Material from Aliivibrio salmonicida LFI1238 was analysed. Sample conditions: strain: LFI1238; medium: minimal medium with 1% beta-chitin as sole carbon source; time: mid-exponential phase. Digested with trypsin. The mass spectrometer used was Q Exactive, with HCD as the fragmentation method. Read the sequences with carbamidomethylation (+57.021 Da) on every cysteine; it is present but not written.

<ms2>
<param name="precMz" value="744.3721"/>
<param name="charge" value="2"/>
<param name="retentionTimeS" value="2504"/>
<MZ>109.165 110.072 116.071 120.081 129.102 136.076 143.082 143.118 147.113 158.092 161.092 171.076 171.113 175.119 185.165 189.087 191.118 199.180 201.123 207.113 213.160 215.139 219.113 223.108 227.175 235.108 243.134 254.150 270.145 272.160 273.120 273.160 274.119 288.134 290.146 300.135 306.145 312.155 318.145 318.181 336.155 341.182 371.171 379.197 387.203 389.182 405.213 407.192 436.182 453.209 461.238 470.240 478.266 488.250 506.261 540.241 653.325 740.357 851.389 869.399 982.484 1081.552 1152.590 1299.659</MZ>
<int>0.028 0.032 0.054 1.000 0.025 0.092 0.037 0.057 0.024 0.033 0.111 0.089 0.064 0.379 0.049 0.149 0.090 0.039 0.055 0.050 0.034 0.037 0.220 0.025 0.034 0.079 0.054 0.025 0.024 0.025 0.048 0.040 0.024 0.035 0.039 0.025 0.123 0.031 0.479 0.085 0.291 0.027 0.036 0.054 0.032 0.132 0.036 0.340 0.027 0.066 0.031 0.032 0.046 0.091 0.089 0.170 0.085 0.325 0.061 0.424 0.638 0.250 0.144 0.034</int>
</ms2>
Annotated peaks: [(175.119, "y1"), (290.146, "y2"), (453.209, "y3"), (540.241, "y4"), (653.325, "y5"), (740.357, "y6"), (869.399, "y7"), (982.484, "y8"), (1081.552, "y9"), (1152.590, "y10"), (1299.659, "y11"), (189.087, "b2"), (336.155, "b3"), (407.192, "b4"), (506.261, "b5"), (158.092, "y1-17"), (273.120, "y2-17"), (436.182, "y3-17"), (851.389, "y7-18"), (171.076, "b2-18"), (318.145, "b3-18"), (389.182, "b4-18"), (488.250, "b5-18"), (161.092, "a2"), (379.197, "a4"), (478.266, "a5"), (143.118, "internal-AV-28"), (171.113, "internal-AV"), (185.165, "internal-VI-28"), (191.118, "internal-FA-28"), (201.123, "internal-SL"), (207.113, "internal-SF-28"), (213.160, "internal-VI"), (215.139, "internal-IE-28"), (219.113, "internal-FA"), (235.108, "internal-SF"), (243.134, "internal-IE"), (288.134, "internal-SFA-18"), (306.145, "internal-SFA"), (318.181, "internal-FAV"), (405.213, "internal-SFAV"), (120.081, "imm. F"), (136.076, "imm. Y")]
Putative IDs:
#1 TSFAVIESLSYDR, probability 0.99
Modified residues: none; Calculated mass: 1486.7304 Da; Mass error: -0.5 ppm; Bond coverage: 11 of 12; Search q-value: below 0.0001; Order taken from the database: T1-S2